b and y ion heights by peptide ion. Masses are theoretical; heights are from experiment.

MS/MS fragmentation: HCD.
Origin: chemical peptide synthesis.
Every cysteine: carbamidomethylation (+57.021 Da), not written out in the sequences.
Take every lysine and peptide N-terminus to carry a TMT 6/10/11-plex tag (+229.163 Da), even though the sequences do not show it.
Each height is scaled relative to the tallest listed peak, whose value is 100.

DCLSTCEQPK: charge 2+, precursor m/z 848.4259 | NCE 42
345.197	48 b(1)
376.276	27 y(1)
473.328	100 y(2)
505.228	48 b(2)
601.387	4 y(3)
618.312	29 b(3)
705.344	23 b(4)
730.430	5 y(4)
806.392	12 b(5)
890.460	4 y(5)
966.422	11 b(6)
1078.540	3 y(7)
1095.465	16 b(7)
1223.523	9 b(8)

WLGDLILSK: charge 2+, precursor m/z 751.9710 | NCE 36
376.276	42 y(1)
416.250	89 b(1)
463.308	45 y(2)
529.334	48 b(2)
576.392	61 y(3)
689.476	34 y(4)
701.382	100 b(4)
802.560	74 y(5)
814.466	50 b(5)
927.550	62 b(6)
974.608	76 y(7)
1040.634	35 b(7)
1087.692	52 y(8)
1127.666	14 b(8)

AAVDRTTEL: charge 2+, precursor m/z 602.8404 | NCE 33
132.102	12 y(1)
261.145	5 y(2)
301.207	26 b(1)
362.192	5 y(3)
371.724	35 b(5)++
372.244	17 b(2)
422.248	13 b(6)++
471.313	15 b(3)
472.772	11 b(7)++
537.293	100 b(8)++
586.340	66 b(4)
619.341	60 y(5)
734.368	7 y(6)
833.436	8 y(7)
904.473	19 y(8)
1073.579	3 b(8)

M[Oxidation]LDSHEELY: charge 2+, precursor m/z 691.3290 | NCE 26
182.081	2 y(1)
295.165	3 y(2)
415.207	11 b(5)++
479.729	28 b(6)++
544.250	100 b(7)++
600.792	43 b(8)++
605.317	8 b(3)
690.309	1 y(5)
692.349	5 b(4)
777.341	3 y(6)
829.408	7 b(5)
958.450	4 b(6)
1087.493	2 b(7)

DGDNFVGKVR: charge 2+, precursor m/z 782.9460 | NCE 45
175.119	83 y(1)
274.187	12 y(2)
345.197	62 b(1)
402.219	13 b(2)
467.805	3 y(6)++
517.246	100 b(3)
524.827	7 y(7)++
610.851	7 y(9)++
631.289	62 b(4)
631.445	8 y(3)
646.356	4 b(8)++
688.467	22 y(4)
695.890	3 b(9)++
778.357	48 b(5)
787.535	15 y(5)
877.425	19 b(6)
934.447	16 b(7)
934.604	6 y(6)
1048.646	58 y(7)
1163.673	3 y(8)
1220.695	45 y(9)